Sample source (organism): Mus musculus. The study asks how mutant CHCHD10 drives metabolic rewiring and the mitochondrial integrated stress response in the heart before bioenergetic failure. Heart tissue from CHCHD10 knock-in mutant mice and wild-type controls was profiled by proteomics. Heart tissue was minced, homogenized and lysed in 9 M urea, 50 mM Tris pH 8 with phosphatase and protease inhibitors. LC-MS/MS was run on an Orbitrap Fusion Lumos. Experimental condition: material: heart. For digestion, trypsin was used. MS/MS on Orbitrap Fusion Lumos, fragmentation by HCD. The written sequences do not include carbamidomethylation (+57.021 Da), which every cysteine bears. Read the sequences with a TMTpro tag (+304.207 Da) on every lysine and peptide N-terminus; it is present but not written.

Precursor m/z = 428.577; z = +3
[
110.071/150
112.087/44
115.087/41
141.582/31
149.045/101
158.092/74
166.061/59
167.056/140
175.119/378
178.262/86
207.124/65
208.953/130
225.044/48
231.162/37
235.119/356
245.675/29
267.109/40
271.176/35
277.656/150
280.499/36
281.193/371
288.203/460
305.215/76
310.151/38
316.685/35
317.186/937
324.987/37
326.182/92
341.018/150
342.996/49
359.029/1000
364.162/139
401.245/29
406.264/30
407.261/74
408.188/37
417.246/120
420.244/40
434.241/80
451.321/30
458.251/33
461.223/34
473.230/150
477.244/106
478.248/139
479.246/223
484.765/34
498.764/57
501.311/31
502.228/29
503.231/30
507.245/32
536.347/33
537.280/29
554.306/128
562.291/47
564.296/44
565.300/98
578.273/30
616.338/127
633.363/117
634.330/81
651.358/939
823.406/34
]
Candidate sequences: {"RGDPHELR": 0.99}
Modified residues: only the fixed ones
Chemical formula: C48[13C]7H91N17[15N]2O16
Explained intensity: 58%
Backbone bonds with an ion: 6 of 7
Protein: Electrogenic aspartate/glutamate antiporter SLC25A12, mitochondrial (Slc25a12, Q8BH59)
Taxon: Mus musculus
Precursor neutral mass: 1282.709 Da
Annotation: {"175.119": "y1", "288.203": "y2", "417.246": "y3", "554.306": "y4", "277.656": "y4++", "651.358": "y5", "326.182": "y5++", "823.406": "y7", "231.162": "b1++", "633.363": "b3", "317.186": "b3++", "434.241": "b5++", "498.764": "b6++", "158.092": "y1-NH3", "271.176": "y2-NH3", "537.280": "y4-NH3", "634.330": "y5-NH3", "501.311": "b2-NH3", "616.338": "b3-NH3", "207.124": "PH-CO internal", "235.119": "PH internal", "267.109": "HE internal", "364.162": "PHE internal", "477.244": "PHEL internal", "110.071": "H immonium", "112.087": "R-NH3 immonium", "305.215": "intact tag"}